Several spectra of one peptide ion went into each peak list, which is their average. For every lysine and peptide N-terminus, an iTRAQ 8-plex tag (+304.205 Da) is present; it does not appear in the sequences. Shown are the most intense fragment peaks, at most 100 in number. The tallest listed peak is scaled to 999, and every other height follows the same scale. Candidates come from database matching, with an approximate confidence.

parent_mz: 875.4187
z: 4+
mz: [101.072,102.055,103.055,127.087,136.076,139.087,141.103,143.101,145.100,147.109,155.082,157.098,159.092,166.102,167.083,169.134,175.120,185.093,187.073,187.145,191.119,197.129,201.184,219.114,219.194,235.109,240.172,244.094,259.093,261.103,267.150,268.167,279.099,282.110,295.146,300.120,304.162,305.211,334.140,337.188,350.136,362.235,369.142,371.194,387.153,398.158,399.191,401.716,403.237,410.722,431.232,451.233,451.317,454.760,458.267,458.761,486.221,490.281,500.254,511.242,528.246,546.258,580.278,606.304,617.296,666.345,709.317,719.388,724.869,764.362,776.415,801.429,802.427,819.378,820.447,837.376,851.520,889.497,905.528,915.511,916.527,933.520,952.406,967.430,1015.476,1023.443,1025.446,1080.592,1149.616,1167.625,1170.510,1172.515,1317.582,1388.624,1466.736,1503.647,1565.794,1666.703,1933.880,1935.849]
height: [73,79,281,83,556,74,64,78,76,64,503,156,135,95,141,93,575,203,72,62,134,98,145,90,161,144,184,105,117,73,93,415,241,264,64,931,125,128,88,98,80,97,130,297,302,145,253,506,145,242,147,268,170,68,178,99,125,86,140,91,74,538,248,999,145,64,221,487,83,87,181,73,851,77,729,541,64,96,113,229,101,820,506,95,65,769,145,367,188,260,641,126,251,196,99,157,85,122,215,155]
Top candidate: GEDITLFSPSDVPGLYDAFFADQEEFER
ID confidence: confident, 99%
Chemical formula: C152[13C]7H228N35[15N]O53 | Calculated mass: 3497.6458 Da | Matched intensity: 77% | Source protein: Ribonucleoside-diphosphate reductase 1 subunit alpha (nrdA, P00452) | Protein's organism: Escherichia coli | Residues the ladder does not order: E2-D3, P9-D11, P13-L15
Annotation: 606.304: b3; 300.120: int. PSD; 802.427: b5-H2O; 933.520: b6; 1023.443: y8; 820.447: b5; 1170.510: y9; 175.120: y1; 136.076: imm(Y); 837.376: y6; 546.258: int. PGLYD; 952.406: y7; 155.082: int. PG; 719.388: b4; 268.167: int. PGL; 1080.592: b7; 387.153: int. QEE; 451.233: y3; 282.110: int. PSD-H2O; 1167.625: b8; 399.191: int. PSDV; 1317.582: y10; 580.278: y4; 279.099: int. YD; 915.511: b6-H2O; 709.317: y5; 1933.880: y16; 185.093: int. SP; 1388.624: y11; 1149.616: b8-H2O; 1503.647: y12; 157.098: int. SP-CO; 431.232: int. PGLY; 617.296: int. PGLYDA; 235.109: int. FS; 167.083: int. SP-H2O; 191.119: int. AF-CO; 369.142: int. QEE-H2O; 305.211: whole tag; 304.162: y2; 1666.703: y13; 259.093: int. EE; 905.528: a6; 244.094: int. DQ; 916.527: b6-H2O+i; 1466.736: b11; 197.129: int. VP; 362.235: b1; 967.430: y16²⁺; 267.150: int. FF-CO; 169.134: int. VP-CO; 219.114: int. AF; 334.140: int. DAF; 1565.794: b12; 127.087: int. PG-CO; 350.136: int. YDA; 102.055: imm(E); 819.378: y6-H2O; 101.072: imm(Q); 187.073: int. DA; 295.146: int. FF

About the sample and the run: Source organism: Escherichia coli. The peptide ions were fragmented by HCD.